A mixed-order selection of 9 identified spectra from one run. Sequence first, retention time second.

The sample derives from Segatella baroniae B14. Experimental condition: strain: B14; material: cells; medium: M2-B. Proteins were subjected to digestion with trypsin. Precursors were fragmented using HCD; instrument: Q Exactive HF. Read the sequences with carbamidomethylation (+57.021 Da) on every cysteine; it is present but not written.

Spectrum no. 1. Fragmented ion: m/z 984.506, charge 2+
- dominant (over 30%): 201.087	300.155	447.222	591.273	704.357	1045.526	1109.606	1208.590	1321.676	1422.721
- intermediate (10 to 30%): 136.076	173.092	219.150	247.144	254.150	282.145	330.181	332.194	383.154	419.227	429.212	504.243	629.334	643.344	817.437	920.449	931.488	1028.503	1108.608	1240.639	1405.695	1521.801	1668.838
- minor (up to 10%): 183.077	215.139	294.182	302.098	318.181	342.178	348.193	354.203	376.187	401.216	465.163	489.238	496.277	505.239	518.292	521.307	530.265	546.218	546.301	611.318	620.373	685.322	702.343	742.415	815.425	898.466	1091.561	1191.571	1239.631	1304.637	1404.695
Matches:
* EAVFVTLYNNLLSGDGQK: high, 99%
Peak labels: 136.076 [imm. Y], 173.092 [a2], 183.077 [b2-H2O], 201.087 [b2], 215.139 [internal TL], 219.150 [internal VF-CO], 247.144 [internal VF], 282.145 [b3-H2O], 300.155 [b3], 318.181 [internal AVF], 330.181 [internal FVT-H2O], 332.194 [y3], 342.178 [internal NNL], 348.193 [internal FVT], 419.227 [a4], 429.212 [b4-H2O], 447.222 [b4], 504.243 [y5], 505.239 [internal LYNN], 591.273 [y6], 629.334 [b6-H2O], 704.357 [y7], 742.415 [b7-H2O], 817.437 [y8], 931.488 [y9], 1028.503 [y10-NH3], 1045.526 [y10], 1191.571 [y11-NH3], 1208.590 [y11], 1304.637 [y12-NH3], 1321.676 [y12], 1404.695 [y13-H2O], 1405.695 [y13-NH3], 1422.721 [y13], 1521.801 [b14], 1668.838 [y15]
Retention time: 84.6 min

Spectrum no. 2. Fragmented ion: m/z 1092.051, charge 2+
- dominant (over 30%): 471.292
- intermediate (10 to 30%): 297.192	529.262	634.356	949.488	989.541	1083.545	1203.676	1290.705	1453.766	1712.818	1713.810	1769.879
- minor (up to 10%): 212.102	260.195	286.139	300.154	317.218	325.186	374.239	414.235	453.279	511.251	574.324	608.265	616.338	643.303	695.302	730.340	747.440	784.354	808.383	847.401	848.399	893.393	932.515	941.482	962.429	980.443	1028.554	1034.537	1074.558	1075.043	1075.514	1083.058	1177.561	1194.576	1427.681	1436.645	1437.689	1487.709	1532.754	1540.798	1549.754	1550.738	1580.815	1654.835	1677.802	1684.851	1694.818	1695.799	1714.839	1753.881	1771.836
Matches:
* DGIKDNSYSLTGGQLYPGGIK: high, 99%
Peak labels: 212.102 [internal PGG], 260.195 [y2], 286.139 [b3], 317.218 [y3], 325.186 [internal PGGI], 374.239 [y4], 414.235 [b4], 471.292 [y5], 511.251 [b5-H2O], 529.262 [b5], 634.356 [y6], 643.303 [b6], 730.340 [b7], 747.440 [y7], 848.399 [b16-NH3++], 893.393 [b8], 932.515 [y9], 949.488 [y18++], 962.429 [b9-H2O], 980.443 [b9], 989.541 [y10], 1034.537 [y20++], 1075.514 [b10-H2O], 1083.058 [p-H2O++], 1083.545 [p-NH3++], 1194.576 [b11], 1203.676 [y12], 1290.705 [y13], 1453.766 [y14], 1540.798 [y15], 1549.754 [b15], 1654.835 [y16], 1694.818 [b16-H2O], 1695.799 [b16-NH3], 1712.818 [b16], 1713.810 [b16 isotope], 1769.879 [y17]
Retention time: 61.8 min

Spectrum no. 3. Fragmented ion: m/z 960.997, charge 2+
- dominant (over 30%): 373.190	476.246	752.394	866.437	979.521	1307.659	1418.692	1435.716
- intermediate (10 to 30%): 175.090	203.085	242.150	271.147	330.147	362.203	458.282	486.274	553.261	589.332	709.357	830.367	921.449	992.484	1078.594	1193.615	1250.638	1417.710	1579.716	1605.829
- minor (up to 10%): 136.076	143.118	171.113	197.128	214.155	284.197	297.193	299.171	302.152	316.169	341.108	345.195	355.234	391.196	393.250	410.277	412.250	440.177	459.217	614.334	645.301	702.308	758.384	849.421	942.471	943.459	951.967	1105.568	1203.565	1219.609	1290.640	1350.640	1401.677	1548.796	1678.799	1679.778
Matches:
* AMLGIQGGDVLNYINSQK: high, 99%
Peak labels: 136.076 [imm. Y], 143.118 [internal LG-CO], 171.113 [internal LG], 175.090 [a2], 203.085 [b2], 214.155 [internal IQ-CO], 242.150 [internal IQ], 284.197 [internal LGI], 299.171 [internal GIQ], 302.152 [internal MLG], 316.169 [b3], 345.195 [a4], 362.203 [y3], 373.190 [b4], 391.196 [internal LNY], 458.282 [a5], 459.217 [y4-NH3], 476.246 [y4], 486.274 [b5], 589.332 [y5], 614.334 [b6], 709.357 [y13-H2O++], 752.394 [y6], 866.437 [y7], 942.471 [b10], 979.521 [y8], 1078.594 [y9], 1193.615 [y10], 1250.638 [y11], 1290.640 [y12-NH3], 1307.659 [y12], 1417.710 [y13-H2O], 1418.692 [y13-NH3], 1435.716 [y13], 1548.796 [y14], 1605.829 [y15]
Retention time: 76.8 min

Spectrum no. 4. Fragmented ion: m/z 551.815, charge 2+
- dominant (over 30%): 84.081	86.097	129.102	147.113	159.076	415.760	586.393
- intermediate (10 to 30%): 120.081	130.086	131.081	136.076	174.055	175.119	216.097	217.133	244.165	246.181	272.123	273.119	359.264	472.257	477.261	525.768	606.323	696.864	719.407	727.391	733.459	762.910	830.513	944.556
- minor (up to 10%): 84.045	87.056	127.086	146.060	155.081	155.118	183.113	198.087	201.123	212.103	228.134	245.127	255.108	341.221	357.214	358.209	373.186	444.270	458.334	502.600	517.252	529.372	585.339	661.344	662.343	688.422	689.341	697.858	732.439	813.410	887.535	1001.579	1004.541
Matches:
* TGGGPFGAVIVK: high, 99%
Peak labels: 84.081 [imm. K-NH3], 86.097 [imm. L/I], 120.081 [imm. F], 127.086 [internal GP-CO], 129.102 [y1-H2O], 130.086 [y1-NH3], 131.081 [a2], 147.113 [y1], 155.081 [internal GP], 159.076 [b2], 198.087 [b3-H2O], 212.103 [internal GGP], 216.097 [b3], 217.133 [internal PF-CO], 228.134 [internal GAV], 245.127 [internal PF], 246.181 [y2], 255.108 [b4-H2O], 273.119 [b4], 341.221 [internal GAVI], 359.264 [y3], 373.186 [internal PFGA], 415.760 [y8++], 444.270 [y9++], 458.334 [y4], 472.257 [internal PFGAV], 529.372 [y5], 585.339 [internal PFGAVI], 586.393 [y6], 733.459 [y7], 830.513 [y8], 887.535 [y9], 944.556 [y10], 1001.579 [y11]
Probable co-eluting peptide: VGDIITFNPK, 2+, precursor 552.31. Ions: 244.165 [y2], 272.123 [b3], 358.209 [y3], 606.323 [y5], 719.407 [y6], 1004.541 [y9]
Retention time: 59.3 min

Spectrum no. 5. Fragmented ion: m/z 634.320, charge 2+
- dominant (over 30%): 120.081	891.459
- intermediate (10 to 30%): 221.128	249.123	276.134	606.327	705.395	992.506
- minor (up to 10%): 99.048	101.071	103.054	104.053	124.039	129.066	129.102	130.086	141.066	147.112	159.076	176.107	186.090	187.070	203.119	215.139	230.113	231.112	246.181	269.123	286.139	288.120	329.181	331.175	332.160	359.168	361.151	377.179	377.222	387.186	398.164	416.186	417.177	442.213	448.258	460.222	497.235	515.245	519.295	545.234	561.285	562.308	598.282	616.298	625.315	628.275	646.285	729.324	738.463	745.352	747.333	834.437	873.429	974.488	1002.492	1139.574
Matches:
* GAFTGEVSAAMVK: high, 99%
Peak labels: 101.071 [a2], 104.053 [imm. M], 120.081 [imm. F], 129.066 [b2], 129.102 [y1-H2O], 130.086 [y1-NH3], 141.066 [internal TG-H2O], 147.112 [y1], 159.076 [internal TG], 187.070 [internal GE], 221.128 [internal FT-CO], 230.113 [internal SAA], 231.112 [internal FT-H2O], 246.181 [y2], 249.123 [internal FT], 276.134 [b3], 286.139 [internal GEV], 288.120 [internal TGE], 329.181 [internal VSAA], 359.168 [b4-H2O], 361.151 [internal SAAM], 377.179 [b4], 377.222 [y3], 387.186 [internal TGEV], 448.258 [y4], 519.295 [y5], 545.234 [b6-H2O], 561.285 [y11-H2O++], 606.327 [y6], 625.315 [p-H2O++], 705.395 [y7], 834.437 [y8], 891.459 [y9], 974.488 [y10-H2O], 992.506 [y10], 1139.574 [y11]
Retention time: 56.0 min

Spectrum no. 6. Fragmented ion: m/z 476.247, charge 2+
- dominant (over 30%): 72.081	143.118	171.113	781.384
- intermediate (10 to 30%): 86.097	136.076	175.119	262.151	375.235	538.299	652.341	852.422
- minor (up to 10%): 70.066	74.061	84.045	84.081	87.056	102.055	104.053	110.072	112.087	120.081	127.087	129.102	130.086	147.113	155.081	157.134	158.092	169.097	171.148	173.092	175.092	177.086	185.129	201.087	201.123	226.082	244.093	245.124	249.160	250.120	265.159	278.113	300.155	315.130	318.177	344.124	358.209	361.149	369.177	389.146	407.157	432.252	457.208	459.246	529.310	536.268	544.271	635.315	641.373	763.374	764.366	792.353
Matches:
* VAENYLSR: high, 99%
Peak labels: 72.081 [imm. V], 84.045 [imm. E-H2O], 86.097 [imm. L/I], 87.056 [imm. N], 102.055 [imm. E], 112.087 [imm. R-NH3], 136.076 [imm. Y], 143.118 [a2], 158.092 [y1-NH3], 171.113 [b2], 173.092 [internal AE-CO], 175.119 [y1], 201.087 [internal AE], 201.123 [internal LS], 226.082 [internal EN-H2O], 244.093 [internal EN], 245.124 [y2-NH3], 250.120 [internal NY-CO], 262.151 [y2], 278.113 [internal NY], 300.155 [b3], 315.130 [internal AEN], 358.209 [y3-NH3], 375.235 [y3], 389.146 [internal ENY-H2O], 407.157 [internal ENY], 538.299 [y4], 635.315 [y5-NH3], 652.341 [y5], 763.374 [y6-H2O], 781.384 [y6], 852.422 [y7]
Retention time: 38.6 min

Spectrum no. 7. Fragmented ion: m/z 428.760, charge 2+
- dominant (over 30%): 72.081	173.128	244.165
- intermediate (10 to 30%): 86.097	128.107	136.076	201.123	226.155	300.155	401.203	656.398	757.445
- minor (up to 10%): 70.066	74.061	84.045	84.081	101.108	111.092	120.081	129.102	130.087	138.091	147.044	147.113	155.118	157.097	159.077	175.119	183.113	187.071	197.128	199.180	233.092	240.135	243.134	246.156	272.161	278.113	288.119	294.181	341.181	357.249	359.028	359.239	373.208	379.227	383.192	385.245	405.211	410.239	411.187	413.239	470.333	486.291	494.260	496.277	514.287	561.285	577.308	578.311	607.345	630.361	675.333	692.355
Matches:
* VTGELIPK: high, 99%
Peak labels: 70.066 [imm. P], 72.081 [imm. V], 74.061 [imm. T], 84.045 [imm. E-H2O], 84.081 [imm. K-NH3], 86.097 [imm. L/I], 101.108 [imm. K], 129.102 [y1-H2O], 130.087 [y1-NH3], 147.113 [y1], 159.077 [internal TG], 173.128 [a2], 183.113 [b2-H2O], 187.071 [internal GE], 201.123 [b2], 226.155 [y2-H2O], 240.135 [b3-H2O], 243.134 [internal EL], 244.165 [y2], 288.119 [internal TGE], 300.155 [internal GEL], 357.249 [y3], 379.227 [y7++], 401.203 [internal TGEL], 413.239 [internal GELI], 470.333 [y4], 656.398 [y6], 757.445 [y7]
Retention time: 44.6 min

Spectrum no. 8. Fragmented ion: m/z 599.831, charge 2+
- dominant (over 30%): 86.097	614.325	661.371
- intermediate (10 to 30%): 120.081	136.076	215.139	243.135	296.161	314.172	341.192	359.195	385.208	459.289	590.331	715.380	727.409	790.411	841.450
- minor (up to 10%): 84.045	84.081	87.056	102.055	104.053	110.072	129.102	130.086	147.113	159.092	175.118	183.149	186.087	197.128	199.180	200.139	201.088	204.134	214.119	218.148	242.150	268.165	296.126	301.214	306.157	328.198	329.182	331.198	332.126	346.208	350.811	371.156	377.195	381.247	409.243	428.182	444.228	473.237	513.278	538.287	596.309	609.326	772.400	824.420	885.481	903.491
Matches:
* (pyro)-QAILEAMIQAK: high, 99%
Peak labels: 84.045 [a1], 84.081 [imm. K-NH3], 86.097 [imm. L/I], 102.055 [imm. E], 104.053 [imm. M], 129.102 [y1-H2O], 130.086 [y1-NH3], 147.113 [y1], 200.139 [y2-H2O], 201.088 [internal EA], 215.139 [internal LE-CO], 218.148 [y2], 242.150 [internal IQ], 243.135 [internal LE], 268.165 [a3], 296.161 [b3], 314.172 [internal LEA], 328.198 [y3-H2O], 329.182 [y3-NH3], 332.126 [internal EAM], 346.208 [y3], 381.247 [a4], 409.243 [b4], 444.228 [internal AMIQ], 459.289 [y4], 538.287 [b5], 590.331 [y5], 609.326 [b6], 661.371 [y6], 772.400 [y7-H2O], 790.411 [y7], 885.481 [y8-H2O], 903.491 [y8]
Retention time: 83.3 min

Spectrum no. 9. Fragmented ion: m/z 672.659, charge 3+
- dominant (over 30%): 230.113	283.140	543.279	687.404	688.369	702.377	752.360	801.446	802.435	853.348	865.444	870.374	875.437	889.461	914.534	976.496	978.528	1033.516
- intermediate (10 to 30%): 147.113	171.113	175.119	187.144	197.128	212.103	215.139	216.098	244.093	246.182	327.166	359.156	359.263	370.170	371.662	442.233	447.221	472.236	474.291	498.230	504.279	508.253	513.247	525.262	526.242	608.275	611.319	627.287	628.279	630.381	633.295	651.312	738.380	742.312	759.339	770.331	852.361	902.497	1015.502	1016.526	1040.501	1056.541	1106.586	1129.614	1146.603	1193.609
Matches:
* TPGAWNDQIGSSDGGVDLVK: high, 99%
Peak labels: 147.113 [y1], 171.113 [a2], 216.098 [internal DQ-CO], 244.093 [internal DQ], 246.182 [y2], 327.166 [b4], 359.263 [y3], 474.291 [y4], 508.253 [y11-H2O++], 513.247 [b5], 526.242 [internal PGAWN], 627.287 [b6], 630.381 [y6], 687.404 [y7], 742.312 [b7], 752.360 [y15++], 802.435 [y8], 852.361 [b8-H2O], 853.348 [b8-NH3], 870.374 [b8], 889.461 [y9], 976.496 [y10], 1015.502 [y11-H2O], 1033.516 [y11], 1146.603 [y12]
Probable co-eluting peptide: TQELAPGQSQILTM(ox)TIDR, 3+, precursor 673.34. Ions: 175.119 [y1], 230.113 [b2], 359.156 [b3], 504.279 [y4], 543.279 [b5], 651.312 [y5], 865.444 [y7], 978.528 [y8], 1040.501 [b10], 1106.586 [y9]
Retention time: 61.8 min